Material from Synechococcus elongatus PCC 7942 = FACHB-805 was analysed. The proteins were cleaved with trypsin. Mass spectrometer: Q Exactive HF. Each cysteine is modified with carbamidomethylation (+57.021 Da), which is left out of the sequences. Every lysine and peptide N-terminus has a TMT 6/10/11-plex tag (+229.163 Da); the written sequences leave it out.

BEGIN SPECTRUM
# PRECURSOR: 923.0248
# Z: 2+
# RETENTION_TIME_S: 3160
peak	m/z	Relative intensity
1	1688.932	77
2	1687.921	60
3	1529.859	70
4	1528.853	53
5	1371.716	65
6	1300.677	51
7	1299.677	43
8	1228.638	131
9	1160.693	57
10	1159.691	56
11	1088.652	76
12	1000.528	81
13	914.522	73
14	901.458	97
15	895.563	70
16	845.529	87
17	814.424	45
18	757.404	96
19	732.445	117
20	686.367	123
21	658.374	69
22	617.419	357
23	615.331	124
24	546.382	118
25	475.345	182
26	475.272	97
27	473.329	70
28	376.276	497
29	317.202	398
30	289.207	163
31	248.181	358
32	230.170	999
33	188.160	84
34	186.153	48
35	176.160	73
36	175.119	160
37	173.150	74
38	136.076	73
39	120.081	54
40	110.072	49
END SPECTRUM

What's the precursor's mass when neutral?
Neutral mass: 1844.035 Da; formula: (m/z − 1.00728) × 2.

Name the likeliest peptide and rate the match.
1. SPSNAAGSVIDAAVK (confidence 99%)

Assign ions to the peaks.
cleaved tag 230.170 | a1+ 289.207 | b1+ 317.202 | y1+ 376.276 | y2+ 475.345 | y3+ 546.382 | b4+ 615.331 | y4+ 617.419 | a5+ 658.374 | b5+ 686.367 | y5+ 732.445 | b6+ 757.404 | b7+ 814.424 | y6+ 845.529 | b8+ 901.458 | parent-NH3++ 914.522 | b9+ 1000.528 | y9+ 1088.652 | y10+ 1159.691 | y10+ isotope 1160.693 | b11+ 1228.638 | b12+ 1299.677 | b12+ isotope 1300.677 | y14+ 1528.853 | y14+ isotope 1529.859

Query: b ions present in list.
b1, b4, b5, b6, b7, b8, b9, b11 and b12.